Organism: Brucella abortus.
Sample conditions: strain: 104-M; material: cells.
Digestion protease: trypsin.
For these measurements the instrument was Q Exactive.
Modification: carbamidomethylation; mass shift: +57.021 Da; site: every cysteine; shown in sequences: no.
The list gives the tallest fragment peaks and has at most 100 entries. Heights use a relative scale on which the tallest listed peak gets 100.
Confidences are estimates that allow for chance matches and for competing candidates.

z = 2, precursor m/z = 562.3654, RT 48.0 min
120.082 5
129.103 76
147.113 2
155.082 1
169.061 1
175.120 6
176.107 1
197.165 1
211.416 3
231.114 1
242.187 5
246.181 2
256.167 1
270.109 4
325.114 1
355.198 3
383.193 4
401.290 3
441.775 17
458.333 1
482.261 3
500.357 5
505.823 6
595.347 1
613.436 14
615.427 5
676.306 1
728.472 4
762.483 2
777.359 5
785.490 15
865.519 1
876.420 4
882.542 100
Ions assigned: 175.120 y1+, 401.290 y3+, 500.357 y4+, 613.436 y5+, 728.472 y6+, 785.490 y7+, 882.542 y8+, 441.775 y8++, 505.823 y9++, 242.187 b2+, 865.519 y8-NH3+, 155.082 internal PG, 270.109 internal PGD, 383.193 internal PGDI, 482.261 internal PGDIV, 595.347 internal PGDIVL
Call: IKPGDIVLIR
Estimated probability: 99%
PTMs: none; Molecular formula: C52H94N14O13; Calculated mass: 1122.7125 Da; Precursor error: +3.4 ppm; Backbone bonds with an ion: 8 of 9; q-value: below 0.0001; Protein match: Dihydroxy-acid dehydratase (ilvD, Q57FS2); Location: 470-479; Organism: Brucella abortus; Measured neutral mass: 1122.716 Da; Order taken from the database: none